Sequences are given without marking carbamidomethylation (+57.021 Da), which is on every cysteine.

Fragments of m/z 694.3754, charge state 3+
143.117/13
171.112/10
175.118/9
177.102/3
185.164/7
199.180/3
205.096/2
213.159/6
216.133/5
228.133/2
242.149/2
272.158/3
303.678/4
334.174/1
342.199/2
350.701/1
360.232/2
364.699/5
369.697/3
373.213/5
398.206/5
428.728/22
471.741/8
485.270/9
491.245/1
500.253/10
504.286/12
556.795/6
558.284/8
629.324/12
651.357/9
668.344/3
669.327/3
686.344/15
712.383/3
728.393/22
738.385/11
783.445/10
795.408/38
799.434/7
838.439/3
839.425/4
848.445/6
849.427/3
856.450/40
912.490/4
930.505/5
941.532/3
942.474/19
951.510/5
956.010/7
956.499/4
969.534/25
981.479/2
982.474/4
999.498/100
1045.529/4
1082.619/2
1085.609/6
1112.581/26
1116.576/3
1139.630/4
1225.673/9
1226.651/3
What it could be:
#1 AVSKGDAVQLIGFGSFGSGKR (confidence 0.99)
Elemental formula: C92H149N27O28
Theoretical neutral mass: 2080.1065 Da
Precursor mass error: -1.0 ppm
Explained intensity: 81%
Backbone bonds with an ion: 16 of 20
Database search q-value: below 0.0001
From protein: Bacterial DNA-binding family protein (hupB, A0A081V8L5)
Observed mass: 2080.104 Da
Order taken from the database: A1-V2, G5-D6, G17-S18, G19-K20
Interpreted peaks: {"143.117": "a2", "171.112": "b2", "175.118": "y1", "177.102": "internal-GF-28", "205.096": "internal-GF", "216.133": "internal-SK", "228.133": "internal-VQ", "242.149": "internal-QL", "360.232": "y3", "364.699": "b8^2+", "369.697": "y7^2+", "398.206": "y8^2+", "428.728": "b9^2+", "471.741": "y9^2+", "485.270": "b10^2+", "491.245": "y10-18^2+", "500.253": "y10^2+", "504.286": "y5", "556.795": "y11^2+", "558.284": "b6", "629.324": "b7", "651.357": "y6", "728.393": "b8", "738.385": "y7", "795.408": "y8", "838.439": "b9-18", "839.425": "b9-17", "848.445": "y17^2+", "856.450": "b9", "912.490": "y18^2+", "942.474": "y9", "956.010": "y19^2+", "969.534": "b10", "981.479": "y10-18", "982.474": "y10-17", "999.498": "y10", "1082.619": "b11", "1112.581": "y11", "1139.630": "b12", "1225.673": "y12"}

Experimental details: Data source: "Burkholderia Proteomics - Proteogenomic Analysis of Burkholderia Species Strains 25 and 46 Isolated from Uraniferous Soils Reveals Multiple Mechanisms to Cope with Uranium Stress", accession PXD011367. Organism(s): Burkholderia sp. H5.7(2011). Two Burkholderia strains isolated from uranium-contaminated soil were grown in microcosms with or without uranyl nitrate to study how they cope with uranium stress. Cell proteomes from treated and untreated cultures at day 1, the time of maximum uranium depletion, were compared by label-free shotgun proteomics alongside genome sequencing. Enzyme used for proteolysis: trypsin. The mass spectrometer was Q Exactive.